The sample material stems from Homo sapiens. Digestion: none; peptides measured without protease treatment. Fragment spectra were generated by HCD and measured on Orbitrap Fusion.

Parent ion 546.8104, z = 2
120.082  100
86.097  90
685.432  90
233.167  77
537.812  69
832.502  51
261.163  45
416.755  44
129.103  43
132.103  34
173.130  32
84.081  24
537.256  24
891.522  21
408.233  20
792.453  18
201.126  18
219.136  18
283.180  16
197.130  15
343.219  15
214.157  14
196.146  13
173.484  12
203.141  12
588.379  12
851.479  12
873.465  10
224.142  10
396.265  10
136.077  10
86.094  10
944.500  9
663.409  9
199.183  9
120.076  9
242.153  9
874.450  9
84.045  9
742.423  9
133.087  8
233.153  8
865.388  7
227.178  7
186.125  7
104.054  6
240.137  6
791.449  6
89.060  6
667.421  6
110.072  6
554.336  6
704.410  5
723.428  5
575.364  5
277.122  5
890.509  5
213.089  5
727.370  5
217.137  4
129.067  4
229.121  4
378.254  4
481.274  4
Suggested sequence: QLFEKIMAL (confidence 0.99)
Chemical formula: C51H85N11O13S
Theoretical neutral mass: 1091.6049 Da
Backbone bonds with an ion: 5 of 8
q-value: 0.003
Residues whose order the peaks leave open: Q1-L2, K5-M7
Marked peaks: 84.045: imm E-H2O, 84.081: imm K-NH3, 86.097: imm L/I, 104.054: imm M, 120.082: imm F, 132.103: y1, 203.141: y2, 214.157: a2, 224.142: b2-H2O, 242.153: b2, 537.812: precursor-H2O^2, 575.364: y5, 704.410: y6, 742.423: b6-NH3, 851.479: y7, 873.465: b7-NH3, 944.500: b8-NH3